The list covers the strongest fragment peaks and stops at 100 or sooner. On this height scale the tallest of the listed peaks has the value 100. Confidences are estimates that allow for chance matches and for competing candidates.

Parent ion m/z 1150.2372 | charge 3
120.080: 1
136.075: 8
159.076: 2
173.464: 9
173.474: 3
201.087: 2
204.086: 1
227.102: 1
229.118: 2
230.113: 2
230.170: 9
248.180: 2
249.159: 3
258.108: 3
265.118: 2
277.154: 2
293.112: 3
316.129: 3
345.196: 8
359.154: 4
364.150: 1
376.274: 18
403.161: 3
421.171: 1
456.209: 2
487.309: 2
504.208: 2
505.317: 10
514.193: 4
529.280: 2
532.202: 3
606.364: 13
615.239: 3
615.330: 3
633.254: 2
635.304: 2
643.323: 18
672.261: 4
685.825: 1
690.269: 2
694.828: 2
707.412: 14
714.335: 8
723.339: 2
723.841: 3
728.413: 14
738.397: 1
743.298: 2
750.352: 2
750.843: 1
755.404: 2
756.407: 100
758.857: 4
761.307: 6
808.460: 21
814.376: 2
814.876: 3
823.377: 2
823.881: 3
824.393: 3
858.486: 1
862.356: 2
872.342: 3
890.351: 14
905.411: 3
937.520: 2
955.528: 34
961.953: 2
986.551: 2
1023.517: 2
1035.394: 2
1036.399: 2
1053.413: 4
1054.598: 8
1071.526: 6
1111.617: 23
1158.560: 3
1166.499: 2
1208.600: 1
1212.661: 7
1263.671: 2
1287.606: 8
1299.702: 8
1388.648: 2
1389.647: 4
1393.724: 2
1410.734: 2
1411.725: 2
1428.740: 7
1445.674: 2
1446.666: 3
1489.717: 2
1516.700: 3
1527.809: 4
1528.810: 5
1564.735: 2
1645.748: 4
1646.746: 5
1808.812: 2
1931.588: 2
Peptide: [+229.1629]-DPSNIPW[+31.9898]SETGAEYIVESTGVFTTTEK[+229.1629], 90%
Formula: C147[13C]8H236N32[15N]2O54 | Error: -2.2 ppm | Bonds covered: 24 of 26 | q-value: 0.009 | Protein match: Glyceraldehyde-3-phosphate dehydrogenase (CTHT_0004880, G0RXZ8) | Location: 80-106 | Taxon: Chaetomium thermophilum | Measured neutral mass: 3447.690 Da | Stretches of unproven order: P2-S3, P6-W7
Interpreted peaks:
376.274  y1
505.317  y2
606.364  y3
707.412  y4
808.460  y5
955.528  y6
1054.598  y7
1111.617  y8
1212.661  y9
1299.702  y10
1428.740  y11
1527.809  y12
345.196  b1
529.280  b3
643.323  b4
756.407  b5
1071.526  b7
1158.560  b8
1287.606  b9
1388.648  b10
1445.674  b11
1516.700  b12
1645.748  b13
1808.812  b14
487.309  y2-H2O
937.520  y6-H2O
1410.734  y11-H2O
755.404  y12-H2O^2+
738.397  b5-H2O
615.330  a4
728.413  a5
159.076  int TG
201.087  int AE
229.118  int VE
230.113  int TGA
249.159  int YI-CO
258.108  int GAE
265.118  int EY-CO
277.154  int YI
293.112  int EY
316.129  int PW[+31.9898]
359.154  int ETGA
364.150  int AEY
403.161  int PW[+31.9898]S
421.171  int GAEY
532.202  int PW[+31.9898]SE
633.254  int PW[+31.9898]SET
690.269  int PW[+31.9898]SETG
120.080  imm F
136.075  imm Y
230.170  cleaved tag
1411.725  y11-H2O iso1
1446.666  b11 iso1
1528.810  y12 iso1
1646.746  b13 iso1

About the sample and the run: The sample derives from Thermochaetoides thermophila. Sample conditions: strain: CGMCC 3.17990; material: mycelium; medium: CCM medium; time: 3 days growth; temperature: 30, 50 and 55 °C mixed in one TMT set; fraction: 16. The proteins were cleaved with trypsin. The peptide ions were fragmented by HCD; the mass spectrometer was Q Exactive Plus.